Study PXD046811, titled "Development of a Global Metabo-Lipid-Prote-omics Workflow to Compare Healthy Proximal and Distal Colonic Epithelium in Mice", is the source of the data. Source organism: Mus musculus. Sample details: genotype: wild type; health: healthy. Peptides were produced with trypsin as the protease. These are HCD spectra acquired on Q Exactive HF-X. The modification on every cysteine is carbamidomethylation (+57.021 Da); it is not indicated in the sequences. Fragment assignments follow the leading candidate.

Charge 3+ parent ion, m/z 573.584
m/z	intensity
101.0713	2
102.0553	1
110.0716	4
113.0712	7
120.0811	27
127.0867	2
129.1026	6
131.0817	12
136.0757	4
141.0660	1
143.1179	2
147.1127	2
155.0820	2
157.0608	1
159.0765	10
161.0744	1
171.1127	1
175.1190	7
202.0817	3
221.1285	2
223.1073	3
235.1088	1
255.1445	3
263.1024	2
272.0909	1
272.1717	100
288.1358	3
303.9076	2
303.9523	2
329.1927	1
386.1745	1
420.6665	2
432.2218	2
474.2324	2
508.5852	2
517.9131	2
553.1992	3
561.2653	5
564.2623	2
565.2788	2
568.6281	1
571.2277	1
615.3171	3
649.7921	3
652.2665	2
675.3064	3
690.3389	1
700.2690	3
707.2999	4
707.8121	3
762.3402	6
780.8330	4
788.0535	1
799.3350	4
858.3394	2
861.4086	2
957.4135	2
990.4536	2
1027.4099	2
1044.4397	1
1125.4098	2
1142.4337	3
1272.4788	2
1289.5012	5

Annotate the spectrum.
102.0553  immonium E
110.0716  immonium H
120.0811  immonium F
131.0817  a(2)
141.0660  b(2)-H2O
159.0765  b(2)
175.1190  y(1)
202.0817  int(SN)
235.1088  int(FD-CO)
255.1445  y(2)-NH3
263.1024  int(FD)
272.1717  y(2)
288.1358  b(3)-H2O
420.6665  b(8)-H2O^2
474.2324  y(4)
561.2653  y(5)
564.2623  y(10)^2
571.2277  b(11)-NH3^2
649.7921  y(12)^2
675.3064  y(6)
707.2999  y(13)^2
762.3402  y(7)
780.8330  y(14)^2
858.3394  b(8)
861.4086  y(8)
957.4135  b(9)
990.4536  y(9)
1027.4099  b(10)-NH3
1044.4397  b(10)

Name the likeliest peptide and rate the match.
GTFDGNHEVSNSSDPR
Posterior probability: 0.99

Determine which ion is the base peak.
The m/z 272.1717 peak is y(2), meaning the last 2 residues (PR), charge 1+.